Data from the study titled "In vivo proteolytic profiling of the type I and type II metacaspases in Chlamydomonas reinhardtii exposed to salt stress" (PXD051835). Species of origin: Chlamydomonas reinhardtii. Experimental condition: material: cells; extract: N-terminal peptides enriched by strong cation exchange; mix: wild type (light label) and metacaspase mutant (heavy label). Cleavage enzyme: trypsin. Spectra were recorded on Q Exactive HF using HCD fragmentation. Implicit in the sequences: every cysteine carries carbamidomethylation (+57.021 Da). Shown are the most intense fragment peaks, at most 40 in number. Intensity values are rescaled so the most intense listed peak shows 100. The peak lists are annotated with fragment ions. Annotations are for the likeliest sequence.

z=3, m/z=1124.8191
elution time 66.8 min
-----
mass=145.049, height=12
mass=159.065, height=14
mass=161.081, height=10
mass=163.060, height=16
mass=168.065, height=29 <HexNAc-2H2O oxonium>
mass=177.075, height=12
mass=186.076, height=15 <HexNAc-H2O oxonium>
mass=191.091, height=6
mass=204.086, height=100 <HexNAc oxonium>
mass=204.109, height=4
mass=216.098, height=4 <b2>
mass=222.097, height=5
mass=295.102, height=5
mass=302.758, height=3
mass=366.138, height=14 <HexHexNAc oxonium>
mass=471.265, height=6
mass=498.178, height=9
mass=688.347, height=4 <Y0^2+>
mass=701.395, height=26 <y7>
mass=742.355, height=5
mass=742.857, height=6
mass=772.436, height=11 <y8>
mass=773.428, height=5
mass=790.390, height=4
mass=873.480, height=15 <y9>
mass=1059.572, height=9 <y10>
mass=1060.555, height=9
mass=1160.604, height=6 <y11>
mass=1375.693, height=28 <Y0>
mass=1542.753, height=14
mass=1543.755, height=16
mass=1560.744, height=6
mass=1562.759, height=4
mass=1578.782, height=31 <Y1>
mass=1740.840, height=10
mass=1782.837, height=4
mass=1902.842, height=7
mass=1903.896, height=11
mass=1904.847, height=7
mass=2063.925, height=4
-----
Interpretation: NTTWTAPAGTTVR with an N-glycan of about 1997 Da, composition not settled - 90%